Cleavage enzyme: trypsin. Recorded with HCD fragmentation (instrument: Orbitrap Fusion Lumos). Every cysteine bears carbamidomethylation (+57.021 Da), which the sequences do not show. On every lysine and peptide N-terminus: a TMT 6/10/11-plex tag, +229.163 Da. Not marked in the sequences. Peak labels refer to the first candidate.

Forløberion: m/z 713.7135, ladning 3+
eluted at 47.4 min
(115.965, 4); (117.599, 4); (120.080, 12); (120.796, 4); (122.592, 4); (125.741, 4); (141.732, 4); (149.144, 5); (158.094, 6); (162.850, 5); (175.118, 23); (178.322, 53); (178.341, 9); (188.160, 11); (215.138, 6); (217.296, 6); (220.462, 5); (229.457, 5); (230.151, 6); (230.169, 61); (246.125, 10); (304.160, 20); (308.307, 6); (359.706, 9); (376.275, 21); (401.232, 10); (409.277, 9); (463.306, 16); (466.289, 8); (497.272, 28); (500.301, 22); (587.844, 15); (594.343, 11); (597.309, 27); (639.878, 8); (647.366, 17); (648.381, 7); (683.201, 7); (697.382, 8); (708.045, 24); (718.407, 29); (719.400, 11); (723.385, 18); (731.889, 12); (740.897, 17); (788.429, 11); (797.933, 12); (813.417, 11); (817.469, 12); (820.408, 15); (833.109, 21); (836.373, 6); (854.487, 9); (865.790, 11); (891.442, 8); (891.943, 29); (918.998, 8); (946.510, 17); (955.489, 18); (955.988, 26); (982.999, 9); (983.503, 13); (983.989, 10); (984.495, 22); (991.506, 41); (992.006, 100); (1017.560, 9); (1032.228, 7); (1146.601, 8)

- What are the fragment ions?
  120.080 -> Imm-F; 230.169 -> cleaved tag; 376.275 -> y1+; 401.232 -> b2+; 463.306 -> y2+; 497.272 -> y6++; 500.301 -> b3+; 594.343 -> y3+; 597.309 -> y8++; 647.366 -> b4+; 708.045 -> parent-NH3+++; 718.407 -> b5+; 723.385 -> y4+; 817.469 -> b6+; 820.408 -> y12++; 946.510 -> b7+; 1017.560 -> b8+; 1146.601 -> b9+

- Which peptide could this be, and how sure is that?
  GNVFAVEAENREMSK
Confidence: 99%
Close rivals: none found

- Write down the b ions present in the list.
  b2, b3, b4, b5, b6, b7, b8 and b9.